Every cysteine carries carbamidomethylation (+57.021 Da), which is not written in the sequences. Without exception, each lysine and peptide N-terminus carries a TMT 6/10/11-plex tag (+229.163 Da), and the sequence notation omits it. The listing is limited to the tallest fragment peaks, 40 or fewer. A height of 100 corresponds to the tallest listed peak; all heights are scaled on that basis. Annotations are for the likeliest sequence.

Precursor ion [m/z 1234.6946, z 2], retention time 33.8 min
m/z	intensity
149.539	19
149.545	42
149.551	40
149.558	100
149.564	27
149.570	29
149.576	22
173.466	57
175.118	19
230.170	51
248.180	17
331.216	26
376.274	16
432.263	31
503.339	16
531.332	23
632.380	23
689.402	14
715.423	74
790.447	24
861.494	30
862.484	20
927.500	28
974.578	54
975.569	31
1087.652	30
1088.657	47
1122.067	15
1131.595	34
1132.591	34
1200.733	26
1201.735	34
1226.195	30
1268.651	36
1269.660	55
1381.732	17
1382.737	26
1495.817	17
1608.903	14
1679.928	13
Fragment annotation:
175.118	y(1) +R
715.423	y(6)
927.500	y(8) +PD
1131.595	y(10) +GF
1268.651	y(11) +H
1381.732	y(12) +I
331.216	b(1) +T
432.263	b(2) +T
531.332	b(3) +V
632.380	b(4) +T
689.402	b(5) +G
790.447	b(6) +T
974.578	b(8) +AL
1087.652	b(9) +L
1200.733	b(10) +I
503.339	a(3)
230.170	cleaved tag
1132.591	y(10) iso1
1201.735	b(10) iso1
1269.660	y(11) iso1
1382.737	y(12) iso1
Possible identities:
  TTVTGTALLIHGFPDLALGWR 99%
Calculated monoisotopic mass: 2467.3790 Da | Error: -1.8 ppm | Share of listed intensity explained: 54% | Backbone bonds with an ion: 13 of 20 | Protein's organism: Chaetomium thermophilum

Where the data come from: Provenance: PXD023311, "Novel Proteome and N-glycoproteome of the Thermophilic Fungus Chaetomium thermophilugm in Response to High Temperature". Sample organism: Thermochaetoides thermophila. Digestion was done with trypsin. Mass spectrometer Q Exactive Plus, fragmentation HCD.